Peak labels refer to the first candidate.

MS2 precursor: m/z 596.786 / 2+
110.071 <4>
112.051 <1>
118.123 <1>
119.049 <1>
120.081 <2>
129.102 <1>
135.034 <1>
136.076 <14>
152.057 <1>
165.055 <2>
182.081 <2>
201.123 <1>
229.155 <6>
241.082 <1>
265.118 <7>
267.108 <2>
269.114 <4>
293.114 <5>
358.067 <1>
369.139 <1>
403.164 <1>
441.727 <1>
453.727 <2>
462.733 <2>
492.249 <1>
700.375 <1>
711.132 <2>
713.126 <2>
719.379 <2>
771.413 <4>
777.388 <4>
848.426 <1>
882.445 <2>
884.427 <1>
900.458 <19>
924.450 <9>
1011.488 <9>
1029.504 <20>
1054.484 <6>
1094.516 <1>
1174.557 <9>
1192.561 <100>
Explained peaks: y1 +Y = 182.081 | y2 +S = 269.114 | y5 +RKF = 700.375 | y6 +A = 771.413 | y7 +E = 900.458 | y8 +E = 1029.504 | b2 +YE = 293.114 | b6 = 777.388 | b7 +F = 924.450 | b7²⁺ = 462.733 | b8 +S = 1011.488 | y7-H2O = 882.445 | y7-H2O²⁺ = 441.727 | b7-H2O²⁺ = 453.727 | a2 = 265.118 | p = 1192.561 | immonium F = 120.081 | immonium Y = 136.076
Best hit: YEEARKFSY
Certainty: almost certain, 99%
Modified residues: none
Calculated monoisotopic mass: 1191.5560 Da
Matched intensity: 80%
Precursor neutral mass: 1191.557 Da

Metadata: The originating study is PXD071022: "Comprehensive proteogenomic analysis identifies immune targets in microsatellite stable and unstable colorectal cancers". The sample material stems from Homo sapiens. Sample details: material: primary tumor tissue (large intestine); clinical group: colorectal adenocarcinoma; extract: HLA class I peptides (W6/32 immunoprecipitation). Data were acquired on peptides that had not been treated with a protease. Measurements were performed with Orbitrap Ascend as the instrument.